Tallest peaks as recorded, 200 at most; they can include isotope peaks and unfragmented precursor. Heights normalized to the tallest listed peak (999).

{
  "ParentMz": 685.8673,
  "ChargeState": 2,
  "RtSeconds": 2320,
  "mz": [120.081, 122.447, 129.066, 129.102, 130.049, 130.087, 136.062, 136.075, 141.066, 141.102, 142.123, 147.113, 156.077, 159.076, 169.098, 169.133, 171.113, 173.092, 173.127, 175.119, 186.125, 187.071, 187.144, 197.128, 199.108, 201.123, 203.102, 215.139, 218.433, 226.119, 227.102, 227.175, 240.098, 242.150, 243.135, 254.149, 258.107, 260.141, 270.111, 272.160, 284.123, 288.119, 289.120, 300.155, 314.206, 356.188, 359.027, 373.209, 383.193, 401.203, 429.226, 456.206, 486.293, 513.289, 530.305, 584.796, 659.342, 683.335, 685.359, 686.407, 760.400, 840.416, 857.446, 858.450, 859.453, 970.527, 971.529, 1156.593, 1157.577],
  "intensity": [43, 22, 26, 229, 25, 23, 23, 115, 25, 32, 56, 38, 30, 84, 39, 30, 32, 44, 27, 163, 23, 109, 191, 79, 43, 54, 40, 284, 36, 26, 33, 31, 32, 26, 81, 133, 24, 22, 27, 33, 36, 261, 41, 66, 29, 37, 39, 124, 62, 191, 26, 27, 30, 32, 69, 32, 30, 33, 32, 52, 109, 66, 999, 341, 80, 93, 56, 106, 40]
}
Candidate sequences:
* LTGEIPTEQQVR (0.99)
Monoisotopic mass: 1369.7201 Da; Bonds covered: 8 of 11; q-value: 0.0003; Neutral mass: 1369.720 Da; Residues whose order the peaks leave open: L1-T2, Q9-V11
Annotation: 175.12: y1; 530.31: y4; 659.34: y5; 760.40: y6; 857.45: y7; 429.23: y7^2; 970.53: y8; 1156.59: y10; 215.14: b2; 272.16: b3; 401.20: b4; 840.42: y7-NH3; 197.13: b2-H2O; 254.15: b3-H2O; 383.19: b4-H2O; 187.14: a2; 373.21: a4; 141.07: internal-TG-H2O; 159.08: internal-TG; 171.11: internal-PT-CO; 187.07: internal-GE; 199.11: internal-PT; 240.10: internal-EQ-H2O; 243.14: internal-EI; 258.11: internal-EQ; 288.12: internal-TGE; 300.16: internal-GEI; 456.21: internal-PTEQ; 683.34: internal-PTEQQV; 289.12: internal-TGE 13C; 858.45: y7 13C; 859.45: y7 13C2; 971.53: y8 13C

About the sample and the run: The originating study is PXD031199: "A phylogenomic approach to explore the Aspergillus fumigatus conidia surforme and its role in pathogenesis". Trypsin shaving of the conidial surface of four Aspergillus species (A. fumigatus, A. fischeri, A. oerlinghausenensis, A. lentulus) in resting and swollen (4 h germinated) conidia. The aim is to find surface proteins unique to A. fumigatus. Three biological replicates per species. Conditions of this sample: material: conidial surface peptides (trypsin shaving); medium: potato dextrose agar. Protein digestion was performed with trypsin. The mass spectrometer used for acquisition was Q Exactive HF.